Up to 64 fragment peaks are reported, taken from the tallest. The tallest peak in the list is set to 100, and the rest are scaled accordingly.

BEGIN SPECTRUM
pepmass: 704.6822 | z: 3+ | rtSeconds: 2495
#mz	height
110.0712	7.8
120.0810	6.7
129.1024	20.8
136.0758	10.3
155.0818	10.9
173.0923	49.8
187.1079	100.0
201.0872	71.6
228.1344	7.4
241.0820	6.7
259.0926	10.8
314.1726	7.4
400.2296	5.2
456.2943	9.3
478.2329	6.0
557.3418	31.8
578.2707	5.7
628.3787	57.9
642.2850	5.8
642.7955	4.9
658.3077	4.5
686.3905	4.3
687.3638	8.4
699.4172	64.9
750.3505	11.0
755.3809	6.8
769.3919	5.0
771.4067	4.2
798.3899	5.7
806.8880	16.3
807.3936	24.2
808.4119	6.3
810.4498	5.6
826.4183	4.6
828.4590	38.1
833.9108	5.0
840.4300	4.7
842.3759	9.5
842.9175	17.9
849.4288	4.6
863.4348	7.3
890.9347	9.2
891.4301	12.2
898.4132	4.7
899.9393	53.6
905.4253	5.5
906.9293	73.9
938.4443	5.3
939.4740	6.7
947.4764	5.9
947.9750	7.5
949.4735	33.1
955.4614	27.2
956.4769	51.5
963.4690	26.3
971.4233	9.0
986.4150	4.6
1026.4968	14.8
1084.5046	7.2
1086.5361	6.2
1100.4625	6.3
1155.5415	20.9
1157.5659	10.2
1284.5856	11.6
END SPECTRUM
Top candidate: AEINANRADAEEEAATRIPA
Posterior probability: 99%
Chemical formula: C86H142N28O34 | Precursor mass error: +0.2 ppm | Explained intensity: 79% | Bonds covered: 16 of 19 | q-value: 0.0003 | Source protein: Cytoplasmic dynein 1 intermediate chain 2 (DYNC1I2, Q13409) | Location: 619-638 | Precursor neutral mass: 2111.025 Da | Residues the ladder does not order: A1-E2, N6-R7, P19-A20
Labelled peaks: 187.1079 = y2, 906.9293 = b17^2, 201.0872 = b2, 699.4172 = y7, 628.3787 = y6, 899.9393 = y17^2, 956.4769 = y18^2, 173.0923 = a2, 828.4590 = y8, 557.3418 = y5, 955.4614 = b9, 963.4690 = b18^2, 807.3936 = y15^2, 1155.5415 = b11, 842.9175 = y16^2, 1026.4968 = b10, 891.4301 = y17-NH3^2, 1284.5856 = b12, 259.0926 = int EE, 456.2943 = y4, 890.9347 = y17-H2O^2, 947.9750 = y18-NH3^2, 314.1726 = b3, 228.1344 = int IN, 241.0820 = int EE-H2O, 1086.5361 = y10, 478.2329 = b9^2, 947.4764 = y18-H2O^2, 578.2707 = b11^2, 798.3899 = y15-H2O^2, 810.4498 = y8-H2O, 938.4443 = b9-NH3, 400.2296 = int AATR, 769.3919 = b7, 833.9108 = y16-H2O^2, 642.7955 = b12^2, 898.4132 = b17-NH3^2, 840.4300 = b8

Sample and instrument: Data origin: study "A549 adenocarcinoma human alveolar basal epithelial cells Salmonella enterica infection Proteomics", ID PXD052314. Organisms in this study: Escherichia coli and Homo sapiens. Sample details: strain: A549; material: cells. Protease digestion: not performed. Which instrument and fragmentation? Orbitrap Exploris 480 and HCD.